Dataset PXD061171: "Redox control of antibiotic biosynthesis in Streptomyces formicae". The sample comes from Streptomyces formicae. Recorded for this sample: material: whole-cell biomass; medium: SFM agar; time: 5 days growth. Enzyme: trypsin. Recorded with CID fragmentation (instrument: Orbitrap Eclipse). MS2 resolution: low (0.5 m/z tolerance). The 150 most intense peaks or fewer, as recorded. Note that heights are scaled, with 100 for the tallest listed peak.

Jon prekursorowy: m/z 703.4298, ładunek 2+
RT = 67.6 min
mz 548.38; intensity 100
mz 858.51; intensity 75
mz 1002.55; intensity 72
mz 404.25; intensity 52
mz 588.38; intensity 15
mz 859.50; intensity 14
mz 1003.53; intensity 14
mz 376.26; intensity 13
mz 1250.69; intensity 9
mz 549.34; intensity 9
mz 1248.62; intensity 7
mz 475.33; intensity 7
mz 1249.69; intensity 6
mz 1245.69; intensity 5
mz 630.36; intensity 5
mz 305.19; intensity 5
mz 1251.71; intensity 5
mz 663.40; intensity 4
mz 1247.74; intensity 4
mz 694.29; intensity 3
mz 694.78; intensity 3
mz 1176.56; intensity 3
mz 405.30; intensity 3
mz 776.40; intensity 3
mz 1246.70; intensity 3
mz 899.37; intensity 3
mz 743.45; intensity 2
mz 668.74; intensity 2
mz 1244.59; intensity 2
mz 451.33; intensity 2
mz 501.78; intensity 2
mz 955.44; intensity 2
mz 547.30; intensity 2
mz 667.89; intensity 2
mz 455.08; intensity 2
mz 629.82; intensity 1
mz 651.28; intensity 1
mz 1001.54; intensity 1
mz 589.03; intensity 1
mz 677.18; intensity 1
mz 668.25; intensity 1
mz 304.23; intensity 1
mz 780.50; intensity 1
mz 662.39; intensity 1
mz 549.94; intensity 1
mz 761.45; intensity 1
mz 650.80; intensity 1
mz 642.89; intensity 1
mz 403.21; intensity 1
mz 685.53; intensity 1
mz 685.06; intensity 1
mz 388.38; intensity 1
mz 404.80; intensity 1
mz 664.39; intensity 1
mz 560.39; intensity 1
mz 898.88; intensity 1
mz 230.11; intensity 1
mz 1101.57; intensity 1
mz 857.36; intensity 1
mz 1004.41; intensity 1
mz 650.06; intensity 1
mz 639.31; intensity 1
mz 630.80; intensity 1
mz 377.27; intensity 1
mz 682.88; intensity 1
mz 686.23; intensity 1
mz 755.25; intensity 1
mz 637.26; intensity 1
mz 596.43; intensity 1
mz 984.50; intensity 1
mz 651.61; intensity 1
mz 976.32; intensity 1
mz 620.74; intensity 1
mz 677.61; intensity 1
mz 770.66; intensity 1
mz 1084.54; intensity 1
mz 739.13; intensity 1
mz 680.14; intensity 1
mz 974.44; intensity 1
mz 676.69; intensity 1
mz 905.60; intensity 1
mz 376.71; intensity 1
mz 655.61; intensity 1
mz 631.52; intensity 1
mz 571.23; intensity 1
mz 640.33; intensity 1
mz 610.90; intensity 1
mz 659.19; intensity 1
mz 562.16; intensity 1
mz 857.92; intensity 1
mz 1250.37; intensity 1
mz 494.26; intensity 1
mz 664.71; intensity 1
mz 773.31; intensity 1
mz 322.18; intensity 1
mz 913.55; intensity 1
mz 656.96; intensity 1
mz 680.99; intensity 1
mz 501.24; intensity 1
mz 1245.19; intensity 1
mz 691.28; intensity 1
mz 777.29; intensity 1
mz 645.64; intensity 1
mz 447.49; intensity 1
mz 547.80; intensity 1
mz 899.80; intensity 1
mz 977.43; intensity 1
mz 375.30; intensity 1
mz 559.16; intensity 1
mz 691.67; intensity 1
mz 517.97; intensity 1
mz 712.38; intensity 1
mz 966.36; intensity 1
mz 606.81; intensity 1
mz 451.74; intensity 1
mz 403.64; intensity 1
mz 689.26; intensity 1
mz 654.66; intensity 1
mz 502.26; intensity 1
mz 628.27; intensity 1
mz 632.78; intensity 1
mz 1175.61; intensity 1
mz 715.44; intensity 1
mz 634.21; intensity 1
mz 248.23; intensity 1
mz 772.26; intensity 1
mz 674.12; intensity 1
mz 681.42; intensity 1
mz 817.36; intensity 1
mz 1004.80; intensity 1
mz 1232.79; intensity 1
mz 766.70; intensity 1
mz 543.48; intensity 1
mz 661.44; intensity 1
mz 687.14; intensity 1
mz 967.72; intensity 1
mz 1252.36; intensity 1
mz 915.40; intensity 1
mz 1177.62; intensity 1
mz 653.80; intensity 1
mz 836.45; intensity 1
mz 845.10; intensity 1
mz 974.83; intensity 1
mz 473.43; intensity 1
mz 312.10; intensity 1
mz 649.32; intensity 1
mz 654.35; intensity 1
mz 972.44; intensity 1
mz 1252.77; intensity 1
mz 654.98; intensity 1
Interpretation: [TMTpro]-VPELDPK[TMTpro] (99%)
Mods: a TMTpro tag on the N-terminus and a TMTpro tag on K7; Formula: C52[13C]14H110N10[15N]4O18; Mass error: -1.6 ppm; Intensity explained: 70%; Bond coverage: 5 of 6; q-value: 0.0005
Fragment assignments: 376.26 is a1+ | 404.25 is b1+ | 451.33 is y1+ | 501.78 is y6++ | 548.38 is y2+ | 549.34 is y2+ isotope | 630.36 is b3+ | 663.40 is y3+ | 664.39 is y3+ isotope | 743.45 is b4+ | 776.40 is y4+ | 777.29 is y4+ isotope | 858.51 is b5+ | 859.50 is b5+ isotope | 1002.55 is y6+ | 1003.53 is y6+ isotope